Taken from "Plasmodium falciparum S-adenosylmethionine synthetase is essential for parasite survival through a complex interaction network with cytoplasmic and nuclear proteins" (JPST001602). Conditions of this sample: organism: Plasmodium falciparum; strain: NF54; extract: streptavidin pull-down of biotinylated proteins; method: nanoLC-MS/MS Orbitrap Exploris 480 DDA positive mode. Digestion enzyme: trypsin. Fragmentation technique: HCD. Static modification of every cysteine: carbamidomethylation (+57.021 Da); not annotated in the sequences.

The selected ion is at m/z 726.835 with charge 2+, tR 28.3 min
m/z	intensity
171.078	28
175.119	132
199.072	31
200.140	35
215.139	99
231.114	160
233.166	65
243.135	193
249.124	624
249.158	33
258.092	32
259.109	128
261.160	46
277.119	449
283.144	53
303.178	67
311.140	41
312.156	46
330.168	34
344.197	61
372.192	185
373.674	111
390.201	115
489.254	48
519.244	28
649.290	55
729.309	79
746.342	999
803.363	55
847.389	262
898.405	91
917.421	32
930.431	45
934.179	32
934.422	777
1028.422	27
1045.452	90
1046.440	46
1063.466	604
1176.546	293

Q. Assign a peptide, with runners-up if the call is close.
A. EFLESTPCWQR
Assignment confidence: secure
Also possible: none close

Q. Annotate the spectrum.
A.
746.342 y5
934.422 y7
249.124 a2
1063.466 y8
277.119 b2
1176.546 y9
847.389 y6
243.135 int. LE
372.192 b3-H2O
175.119 y1
259.109 b2-H2O
390.201 b3
373.674 y5^2
215.139 int. LE-CO
1045.452 y8-H2O
729.309 y5-NH3
303.178 y2
233.166 int. FL-CO
649.290 y4
489.254 y3
1046.440 y8-NH3
312.156 int. LES-H2O
261.160 int. FL
330.168 int. LES
258.092 int. PC
519.244 b4

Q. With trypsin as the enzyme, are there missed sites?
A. There are none.

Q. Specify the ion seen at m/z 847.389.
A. m/z 847.389: y6, the last 6 residues (TPCWQR), charge 1+.

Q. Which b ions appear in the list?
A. b2, b3 and b4.

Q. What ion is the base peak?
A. m/z 746.342 is due to y5, that is, the last 5 residues (PCWQR), charge 1+.